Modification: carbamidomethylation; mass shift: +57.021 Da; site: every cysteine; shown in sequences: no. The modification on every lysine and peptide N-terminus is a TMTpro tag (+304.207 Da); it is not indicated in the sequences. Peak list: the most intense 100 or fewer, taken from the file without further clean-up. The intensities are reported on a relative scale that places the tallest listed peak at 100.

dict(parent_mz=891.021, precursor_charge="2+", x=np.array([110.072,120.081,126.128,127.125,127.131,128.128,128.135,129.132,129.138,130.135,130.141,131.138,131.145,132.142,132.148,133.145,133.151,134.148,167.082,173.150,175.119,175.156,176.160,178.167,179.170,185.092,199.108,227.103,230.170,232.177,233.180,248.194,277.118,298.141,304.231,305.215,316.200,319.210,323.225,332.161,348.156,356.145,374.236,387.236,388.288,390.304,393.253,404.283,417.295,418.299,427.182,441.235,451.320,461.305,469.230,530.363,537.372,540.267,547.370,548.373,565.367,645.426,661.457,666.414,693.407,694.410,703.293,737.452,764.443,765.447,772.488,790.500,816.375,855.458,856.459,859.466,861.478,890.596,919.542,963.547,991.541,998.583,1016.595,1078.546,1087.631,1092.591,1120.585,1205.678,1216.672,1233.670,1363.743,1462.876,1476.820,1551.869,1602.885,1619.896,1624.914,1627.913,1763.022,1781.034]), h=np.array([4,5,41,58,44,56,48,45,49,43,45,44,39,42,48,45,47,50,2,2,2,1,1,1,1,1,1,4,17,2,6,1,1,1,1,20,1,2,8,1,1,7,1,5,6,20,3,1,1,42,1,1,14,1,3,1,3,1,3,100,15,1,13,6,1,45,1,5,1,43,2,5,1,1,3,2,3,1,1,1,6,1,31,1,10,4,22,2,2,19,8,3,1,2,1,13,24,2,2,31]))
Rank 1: IFEAPEELPK
Confidence: 0.99
Theoretical neutral mass: 1780.0268 Da | Bonds covered: 9 of 9 | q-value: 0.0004 | From protein: Nuclear pore complex protein Nup214 (NUP214, A0A9F2QVZ0) | Residues whose order the peaks leave open: none
Labelled peaks: 548.373 -> y(2) | 127.125 -> reporter | 128.128 -> reporter | 134.148 -> reporter | 129.138 -> reporter | 128.135 -> reporter | 132.148 -> reporter | 133.151 -> reporter | 694.410 -> b(3) | 133.145 -> reporter | 129.132 -> reporter | 130.141 -> reporter | 131.138 -> reporter | 127.131 -> reporter | 765.447 -> b(4) | 130.135 -> reporter | 418.299 -> b(1) | 132.142 -> reporter | 126.128 -> reporter | 131.145 -> reporter | 1781.034 -> prec | 1016.595 -> y(6) | 1120.585 -> b(7) | 305.215 -> whole tag | 390.304 -> a(1) | 1233.670 -> b(8) | 565.367 -> b(2) | 451.320 -> y(1) | 661.457 -> y(3) | 1087.631 -> y(7) | 1363.743 -> y(9) | 356.145 -> internal PEE | 666.414 -> a(3) | 991.541 -> b(6) | 790.500 -> y(4) | 120.081 -> imm. F | 737.452 -> a(4) | 1092.591 -> a(7) | 227.103 -> internal PE | 469.230 -> internal PEEL | 537.372 -> a(2) | 1216.672 -> y(8) | 1205.678 -> a(8) | 772.488 -> y(4)-H2O | 348.156 -> internal FEA | 963.547 -> a(6) | 998.583 -> y(6)-H2O | 427.182 -> internal EAPE | 919.542 -> y(5) | 199.108 -> internal PE-CO | 530.363 -> y(2)-H2O | 298.141 -> internal EAP | 277.118 -> internal FE

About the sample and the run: Derived from Python bivittatus. The sample: material: heart ventricle tissue; mixed: pooled feeding timepoints (TMT multiplex). The proteins underwent trypsin digestion. MS used: Q Exactive HF-X. Charge deconvolution was applied to those fragments whose charge was readable.